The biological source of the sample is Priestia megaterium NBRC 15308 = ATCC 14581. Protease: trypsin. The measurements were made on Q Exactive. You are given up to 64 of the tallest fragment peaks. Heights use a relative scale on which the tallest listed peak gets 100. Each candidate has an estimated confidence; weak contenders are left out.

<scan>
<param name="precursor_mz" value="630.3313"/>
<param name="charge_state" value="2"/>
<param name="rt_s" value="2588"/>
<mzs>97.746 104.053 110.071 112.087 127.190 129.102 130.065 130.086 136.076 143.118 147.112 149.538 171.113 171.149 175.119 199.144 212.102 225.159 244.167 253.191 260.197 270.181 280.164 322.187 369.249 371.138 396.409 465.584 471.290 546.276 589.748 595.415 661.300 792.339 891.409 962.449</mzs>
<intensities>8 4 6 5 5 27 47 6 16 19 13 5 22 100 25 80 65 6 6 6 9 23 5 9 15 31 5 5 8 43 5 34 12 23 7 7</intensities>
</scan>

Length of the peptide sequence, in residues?
Residue count: 11.

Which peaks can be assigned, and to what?
y(1) +R	175.119
y(2) +F	322.187
y(4) +SH	546.276
y(5) +D	661.300
y(6) +M	792.339
y(7) +V	891.409
y(8) +A	962.449
b(2) +VV	199.144
b(4) +VA	369.249
a(2)	171.149
internal VA-CO	143.118
internal VA	171.113
internal VVA	270.181
immonium M	104.053
immonium H	110.071
immonium R-NH3	112.087

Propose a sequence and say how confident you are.
VVVAVMDSHFR
Reliability: high

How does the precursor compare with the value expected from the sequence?
We calculate m/z 630.3319, so the error is -0.9 ppm.

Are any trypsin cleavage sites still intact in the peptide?
No, none.

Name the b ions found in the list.
b2 and b4.

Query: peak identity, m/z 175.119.
m/z 175.119 is due to y(1), that is, the last residue (R), charge 1+.